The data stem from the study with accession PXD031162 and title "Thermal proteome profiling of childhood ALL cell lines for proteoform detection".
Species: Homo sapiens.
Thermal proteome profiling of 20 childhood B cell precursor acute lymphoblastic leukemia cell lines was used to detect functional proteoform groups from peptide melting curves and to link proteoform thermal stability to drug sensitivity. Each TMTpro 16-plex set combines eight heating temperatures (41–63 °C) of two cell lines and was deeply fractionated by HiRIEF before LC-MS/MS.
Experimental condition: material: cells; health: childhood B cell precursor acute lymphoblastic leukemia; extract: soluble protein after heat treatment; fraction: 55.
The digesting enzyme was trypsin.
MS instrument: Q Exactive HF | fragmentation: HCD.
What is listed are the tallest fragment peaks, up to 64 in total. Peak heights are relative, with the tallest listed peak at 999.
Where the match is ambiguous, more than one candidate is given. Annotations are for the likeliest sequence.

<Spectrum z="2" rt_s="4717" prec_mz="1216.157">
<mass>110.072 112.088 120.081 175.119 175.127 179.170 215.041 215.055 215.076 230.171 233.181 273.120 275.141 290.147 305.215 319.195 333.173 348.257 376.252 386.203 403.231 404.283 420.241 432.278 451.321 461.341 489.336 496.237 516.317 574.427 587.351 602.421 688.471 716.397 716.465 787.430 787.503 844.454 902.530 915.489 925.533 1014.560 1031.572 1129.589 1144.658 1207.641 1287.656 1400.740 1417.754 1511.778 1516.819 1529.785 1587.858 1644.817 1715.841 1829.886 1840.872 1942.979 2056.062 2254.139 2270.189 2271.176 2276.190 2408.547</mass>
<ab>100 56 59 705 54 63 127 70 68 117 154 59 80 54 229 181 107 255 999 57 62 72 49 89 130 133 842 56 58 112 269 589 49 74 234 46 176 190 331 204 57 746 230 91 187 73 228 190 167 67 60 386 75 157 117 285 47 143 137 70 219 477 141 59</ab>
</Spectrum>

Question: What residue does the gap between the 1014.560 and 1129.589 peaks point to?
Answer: Observed 115.029, residue mass 115.027, matched to aspartate (D).

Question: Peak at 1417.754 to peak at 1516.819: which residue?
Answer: The observed gap, 99.065, agrees with the residue mass of valine (V), 99.068.

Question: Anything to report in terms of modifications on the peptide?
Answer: Yes; a TMTpro tag on the N-terminus.

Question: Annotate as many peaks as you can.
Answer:
| m/z | ion |
|---|---|
| 175.119 | y1 +R |
| 290.147 | y2 +D |
| 403.231 | y3 +L |
| 516.317 | y4 +L |
| 587.351 | y5 +A |
| 716.397 | y6 +E |
| 787.430 | y7 +A |
| 844.454 | y8 +G |
| 915.489 | y9 +A |
| 1014.560 | y10 +V |
| 1129.589 | y11 +D |
| 1287.656 | y13 +AS |
| 1400.740 | y14 +L |
| 1529.785 | y15 +E |
| 1644.817 | y16 +D |
| 1715.841 | y17 +A |
| 1829.886 | y18 +N |
| 1942.979 | y19 +I |
| 2056.062 | y20 +L |
| 376.252 | b1 +[TMTpro]-A |
| 489.336 | b2 +L |
| 602.421 | b3 +I |
| 716.465 | b4 +N |
| 787.503 | b5 +A |
| 902.530 | b6 +D |
| 1031.572 | b7 +E |
| 1144.658 | b8 +L |
| 1417.754 | b11 +ASD |
| 1516.819 | b12 +V |
| 1587.858 | b13 +A |
| 273.120 | y2-NH3 |
| 386.203 | y3-NH3 |
| 1511.778 | y15-H2O |
| 348.257 | a1 |
| 461.341 | a2 |
| 574.427 | a3 |
| 688.471 | a4 |
| 1207.641 | p-NH3^2+ |
| 112.088 | immonium R-NH3 |
| 305.215 | tag ion |

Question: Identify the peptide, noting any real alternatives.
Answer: [TMTpro]-ALINADELASDVAGAEALLDR
Confidence: 99%

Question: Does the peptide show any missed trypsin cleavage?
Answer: Count: 0.

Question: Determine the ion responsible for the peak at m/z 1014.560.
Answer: Ion: y10. m/z: 1014.560. Corresponds to the last 10 residues (VAGAEALLDR), charge 1+.